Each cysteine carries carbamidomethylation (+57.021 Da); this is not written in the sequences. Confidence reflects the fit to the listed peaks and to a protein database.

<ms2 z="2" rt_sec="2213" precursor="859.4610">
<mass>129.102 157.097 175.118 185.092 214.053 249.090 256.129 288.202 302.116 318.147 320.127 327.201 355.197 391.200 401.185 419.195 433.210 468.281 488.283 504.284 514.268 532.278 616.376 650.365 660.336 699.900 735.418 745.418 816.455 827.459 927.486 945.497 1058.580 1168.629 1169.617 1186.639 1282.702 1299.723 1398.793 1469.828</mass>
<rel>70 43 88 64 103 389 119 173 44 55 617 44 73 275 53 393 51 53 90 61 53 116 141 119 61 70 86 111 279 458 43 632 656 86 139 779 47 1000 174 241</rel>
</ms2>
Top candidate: TM(+15.99)AVLQIEAEKAELR, firm, 99%
Modifications: oxidation on M2
Molecular formula: C73H128N20O25S
Precursor error: -0.3 ppm
Matched intensity: 96%
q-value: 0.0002
Protein: NADH dehydrogenase [ubiquinone] 1 beta subcomplex subunit 5, mitochondrial (NDUFB5, O43674)
Neutral mass: 1716.907 Da
Order not shown by the fragments: T1-M2, A12-E13
Interpreted peaks: 175.12 y1, 288.20 y2, 488.28 y4, 616.38 y5, 745.42 y6, 816.46 y7, 945.50 y8, 1058.58 y9, 1186.64 y10, 1299.72 y11, 650.37 y11++, 1398.79 y12, 699.90 y12++, 1469.83 y13, 735.42 y13++, 249.09 b2, 320.13 b3, 419.20 b4, 532.28 b5, 660.34 b6, 927.49 y8-H2O, 1168.63 y10-H2O, 1169.62 y10-NH3, 1282.70 y11-NH3, 185.09 b2-CH4SO, 256.13 b3-CH4SO, 302.12 b3-H2O, 355.20 b4-CH4SO, 401.19 b4-H2O, 468.28 b5-CH4SO, 514.27 b5-H2O, 391.20 a4, 504.28 a5, 827.46 prec-CH4SO++, 318.15 internal M(+15.99)AV

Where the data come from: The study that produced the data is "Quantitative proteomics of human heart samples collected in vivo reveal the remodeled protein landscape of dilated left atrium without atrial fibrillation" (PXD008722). Sample from Homo sapiens. The proteins had been digested by trypsin. Acquisition: HCD on Q Exactive.